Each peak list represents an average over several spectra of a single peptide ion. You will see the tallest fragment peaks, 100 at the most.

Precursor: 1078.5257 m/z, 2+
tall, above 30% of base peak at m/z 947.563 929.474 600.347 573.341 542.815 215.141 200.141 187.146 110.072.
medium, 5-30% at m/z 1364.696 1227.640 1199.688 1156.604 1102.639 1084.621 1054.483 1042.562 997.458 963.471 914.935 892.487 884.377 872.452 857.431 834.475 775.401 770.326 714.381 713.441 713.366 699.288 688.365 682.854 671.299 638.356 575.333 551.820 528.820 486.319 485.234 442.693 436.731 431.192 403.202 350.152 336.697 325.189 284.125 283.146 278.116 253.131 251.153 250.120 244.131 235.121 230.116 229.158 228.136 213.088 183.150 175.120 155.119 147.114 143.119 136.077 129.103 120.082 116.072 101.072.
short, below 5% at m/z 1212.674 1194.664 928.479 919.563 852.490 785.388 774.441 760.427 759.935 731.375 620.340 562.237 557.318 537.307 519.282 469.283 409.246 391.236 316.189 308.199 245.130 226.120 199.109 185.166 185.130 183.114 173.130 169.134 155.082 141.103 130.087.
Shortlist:
1) TLPDAFM[Oxidation]HANIGPSDSPITR: 95%
2) TLP[Oxidation]DAFMHANIGPSDSPITR: 5%
Positional isomers that this scan does not fully resolve.
PTMs: oxidation on M7 | Formula: C93H146N26O31S | Matched intensity: 37% | Protein: Uncharacterized protein YjjI (yjjI, P37342) | Location: 152-171
Ions assigned, assuming the first:
| m/z | ion |
|---|---|
| 110.072 | imm. H |
| 120.082 | imm. F |
| 175.120 | y1 |
| 187.146 | a2 |
| 215.141 | b2 |
| 284.125 | internal PDA |
| 431.192 | internal PDAF |
| 469.283 | y4-NH3 |
| 573.341 | y5 |
| 682.854 | y13++ |
| 688.365 | y6 |
| 775.401 | y7 |
| 872.452 | y8 |
| 929.474 | y9 |
| 1042.562 | y10 |
| 1156.604 | y11 |
| 1227.640 | y12 |
| 1364.696 | y13 |

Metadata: The specimen is from Escherichia coli. The fragmentation method was HCD.